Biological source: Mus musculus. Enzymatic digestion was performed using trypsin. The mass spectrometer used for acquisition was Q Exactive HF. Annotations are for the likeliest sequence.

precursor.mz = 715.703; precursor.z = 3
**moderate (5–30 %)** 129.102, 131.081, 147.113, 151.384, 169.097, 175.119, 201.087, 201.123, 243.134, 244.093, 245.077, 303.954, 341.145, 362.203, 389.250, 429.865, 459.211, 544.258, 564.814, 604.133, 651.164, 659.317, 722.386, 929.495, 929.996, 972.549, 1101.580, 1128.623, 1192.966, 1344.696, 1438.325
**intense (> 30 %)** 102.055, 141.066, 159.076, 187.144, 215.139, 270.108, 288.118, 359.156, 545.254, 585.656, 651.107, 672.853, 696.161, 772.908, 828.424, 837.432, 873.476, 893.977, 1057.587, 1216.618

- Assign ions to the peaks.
  147.113  y(1) +K
362.203  y(4) +AGS
1057.587  y(10)
1128.623  y(11) +A
564.814  y(11)^2+
1344.696  y(13) +SE
672.853  y(13)^2+
722.386  y(14)^2+ +V
772.908  y(15)^2+ +T
837.432  y(16)^2+ +E
893.977  y(17)^2+ +I
929.495  y(18)^2+ +A
159.076  b(2) +GT
288.118  b(3) +E
359.156  b(4) +A
129.102  y(1)-H2O
828.424  y(16)-H2O^2+
141.066  b(2)-H2O
270.108  b(3)-H2O
341.145  b(4)-H2O
131.081  a(2)
169.097  internal AP
201.087  internal EA
201.123  internal TV
215.139  internal IE-CO
243.134  internal IE
102.055  imm. E
929.996  y(18)^2+ isotope

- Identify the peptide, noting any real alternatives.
  GTEAIETVSEAPLKVEEAGSK
Est. probability: 99%